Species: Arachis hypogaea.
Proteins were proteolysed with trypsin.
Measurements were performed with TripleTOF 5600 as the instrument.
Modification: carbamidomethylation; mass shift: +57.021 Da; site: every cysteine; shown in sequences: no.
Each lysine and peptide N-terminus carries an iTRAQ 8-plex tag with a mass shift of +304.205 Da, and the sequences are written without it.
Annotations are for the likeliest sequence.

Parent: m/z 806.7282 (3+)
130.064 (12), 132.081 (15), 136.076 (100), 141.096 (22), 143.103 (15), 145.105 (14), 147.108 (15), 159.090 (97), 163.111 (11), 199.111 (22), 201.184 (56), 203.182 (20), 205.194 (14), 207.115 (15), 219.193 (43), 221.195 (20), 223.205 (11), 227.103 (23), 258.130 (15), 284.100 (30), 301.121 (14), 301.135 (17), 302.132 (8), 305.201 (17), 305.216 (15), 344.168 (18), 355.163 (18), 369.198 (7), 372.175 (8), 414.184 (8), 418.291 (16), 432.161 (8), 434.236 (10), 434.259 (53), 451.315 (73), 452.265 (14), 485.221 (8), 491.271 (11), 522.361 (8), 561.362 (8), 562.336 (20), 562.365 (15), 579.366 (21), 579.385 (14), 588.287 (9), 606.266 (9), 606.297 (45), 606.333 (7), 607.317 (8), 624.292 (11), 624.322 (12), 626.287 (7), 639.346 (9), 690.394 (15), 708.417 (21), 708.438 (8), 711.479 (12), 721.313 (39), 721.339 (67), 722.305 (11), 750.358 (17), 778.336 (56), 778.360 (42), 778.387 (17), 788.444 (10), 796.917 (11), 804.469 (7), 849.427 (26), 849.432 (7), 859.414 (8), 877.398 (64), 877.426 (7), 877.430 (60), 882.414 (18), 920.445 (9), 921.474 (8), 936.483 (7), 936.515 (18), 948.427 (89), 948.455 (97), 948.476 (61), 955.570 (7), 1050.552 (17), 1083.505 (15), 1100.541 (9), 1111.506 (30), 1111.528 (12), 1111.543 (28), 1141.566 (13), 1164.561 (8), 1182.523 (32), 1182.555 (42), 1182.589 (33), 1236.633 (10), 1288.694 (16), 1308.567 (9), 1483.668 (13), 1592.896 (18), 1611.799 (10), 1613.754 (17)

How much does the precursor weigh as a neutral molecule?
M = (m/z − 1.00728) × 3 = 2417.163 Da.

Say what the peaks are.
451.32 y1, 579.39 y2, 708.42 y3, 936.52 y5, 1050.55 y6, 1236.63 y7, 849.43 y12++, 434.26 b1, 491.27 b2, 606.30 b3, 721.34 b4, 778.36 b5, 877.43 b6, 948.46 b7, 1111.53 b8, 1182.56 b9, 561.36 y2-H2O, 788.44 y4-NH3, 588.29 b3-H2O, 859.41 b6-H2O, 1164.56 b9-H2O, 750.36 a5, 849.43 a6, 355.16 int PEQ, 136.08 immonium Y, 159.09 immonium W

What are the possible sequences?
EGDN(deam)GVAYAWNMPEQK
Confidence: secure, 99%

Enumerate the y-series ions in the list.
y1, y2, y3, y5, y6, y7 and y12.

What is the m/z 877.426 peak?
The ion observed at m/z 877.426 is b6. It represents the first 6 residues (EGDNGV), charge 1+.